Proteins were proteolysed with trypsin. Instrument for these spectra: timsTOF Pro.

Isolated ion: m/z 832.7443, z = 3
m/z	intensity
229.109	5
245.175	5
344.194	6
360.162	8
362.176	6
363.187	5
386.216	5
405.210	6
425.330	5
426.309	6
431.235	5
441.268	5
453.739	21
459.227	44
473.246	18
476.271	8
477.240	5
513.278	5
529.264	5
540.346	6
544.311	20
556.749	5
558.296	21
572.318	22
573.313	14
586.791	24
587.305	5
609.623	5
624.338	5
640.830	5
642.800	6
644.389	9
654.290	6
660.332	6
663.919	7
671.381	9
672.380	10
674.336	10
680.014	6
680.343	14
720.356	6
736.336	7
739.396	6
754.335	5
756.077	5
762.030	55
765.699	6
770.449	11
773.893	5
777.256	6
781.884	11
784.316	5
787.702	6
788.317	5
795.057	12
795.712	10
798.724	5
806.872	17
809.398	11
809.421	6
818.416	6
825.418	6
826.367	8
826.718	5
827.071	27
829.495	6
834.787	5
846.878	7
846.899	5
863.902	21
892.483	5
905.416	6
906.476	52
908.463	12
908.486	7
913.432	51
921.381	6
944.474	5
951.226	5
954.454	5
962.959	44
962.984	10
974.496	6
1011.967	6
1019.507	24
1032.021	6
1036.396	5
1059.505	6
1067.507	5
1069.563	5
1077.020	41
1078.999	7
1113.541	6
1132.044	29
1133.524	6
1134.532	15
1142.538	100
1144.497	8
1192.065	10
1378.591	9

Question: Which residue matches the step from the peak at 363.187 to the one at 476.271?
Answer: For a gap of 113.084, the match is leucine or isoleucine (L/I), with residue mass 113.084.

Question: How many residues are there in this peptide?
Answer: Length: 21 residues.

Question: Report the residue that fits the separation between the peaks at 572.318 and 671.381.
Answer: gap=99.063; residue=valine (V); residue mass=99.068

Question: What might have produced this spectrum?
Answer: LVMDLVVNHTSDEHPWFIESK
How sure: 99%

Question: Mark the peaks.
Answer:
- 1142.538: y(19)++
- 762.030: y(19)+++
- 906.476: y(7)
- 913.432: y(15)++
- 459.227: b(4)
- 962.959: y(16)++
- 1077.020: y(18)++
- 1132.044: b(19)++
- 827.071: prec-NH3+++
- 586.791: y(9)++
- 1019.507: y(17)++
- 572.318: b(5)
- 453.739: y(7)++
- 863.902: y(14)++
- 806.872: y(13)++
- 770.449: b(7)
- 1192.065: y(20)++
- 671.381: b(6)
- 476.271: y(4)
- 1133.524: y(19)-H2O++
- 405.210: y(6)++
- 809.421: y(6)
- 344.194: b(3)
- 363.187: y(3)
- 954.454: y(16)-NH3++
- 431.235: a(4)